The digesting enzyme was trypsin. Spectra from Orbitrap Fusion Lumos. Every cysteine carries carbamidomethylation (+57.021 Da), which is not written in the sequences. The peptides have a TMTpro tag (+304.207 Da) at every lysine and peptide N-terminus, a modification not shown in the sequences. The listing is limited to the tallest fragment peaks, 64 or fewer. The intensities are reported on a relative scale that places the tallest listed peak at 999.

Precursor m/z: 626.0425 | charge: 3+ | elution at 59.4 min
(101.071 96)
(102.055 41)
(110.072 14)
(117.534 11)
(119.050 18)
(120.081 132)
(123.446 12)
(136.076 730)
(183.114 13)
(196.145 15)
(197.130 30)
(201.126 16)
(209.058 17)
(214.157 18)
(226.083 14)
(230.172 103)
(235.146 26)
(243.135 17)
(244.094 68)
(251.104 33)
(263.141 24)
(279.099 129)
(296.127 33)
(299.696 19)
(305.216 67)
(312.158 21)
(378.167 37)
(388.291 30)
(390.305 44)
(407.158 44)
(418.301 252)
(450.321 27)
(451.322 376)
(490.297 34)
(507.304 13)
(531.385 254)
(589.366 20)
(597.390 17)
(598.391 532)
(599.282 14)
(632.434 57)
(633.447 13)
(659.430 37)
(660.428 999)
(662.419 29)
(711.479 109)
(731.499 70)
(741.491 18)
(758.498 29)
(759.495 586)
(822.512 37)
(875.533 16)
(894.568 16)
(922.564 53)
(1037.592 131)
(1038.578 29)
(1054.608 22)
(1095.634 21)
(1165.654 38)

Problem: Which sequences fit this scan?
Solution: {"LLEVYDQLFK": 0.99}

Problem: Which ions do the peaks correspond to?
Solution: b_3 at 660.428, immonium Y at 136.076, b_4 at 759.495, y_2 at 598.391, y_1 at 451.322, b_2 at 531.385, b_1 at 418.301, immonium F at 120.081, b_6 at 1037.592, int(YD) at 279.099, y_3 at 711.479, immonium Q at 101.071, a_4 at 731.499, int(DQ) at 244.094, whole tag at 305.216, a_3 at 632.434, b_5 at 922.564, a_1 at 390.305, int(YDQ) at 407.158, immonium E at 102.055, b_7 at 1165.654, y_4-NH3 at 822.512, int(VYD) at 378.167, int(YD-CO) at 251.104, int(VY-CO) at 235.146, int(VY) at 263.141, y_2++ at 299.696, b_4-H2O at 741.491, int(LE) at 243.135, a_5 at 894.568

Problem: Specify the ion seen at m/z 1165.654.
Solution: At m/z 1165.654 the ion is b_7, which denotes the first 7 residues (LLEVYDQ), charge 1+.

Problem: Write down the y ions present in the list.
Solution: y1, y2 and y3.

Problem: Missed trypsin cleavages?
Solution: No missed cleavages.

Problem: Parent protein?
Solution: Nuclear pore complex protein Nup155 (Nup155, Q99P88), residues 1299 to 1308.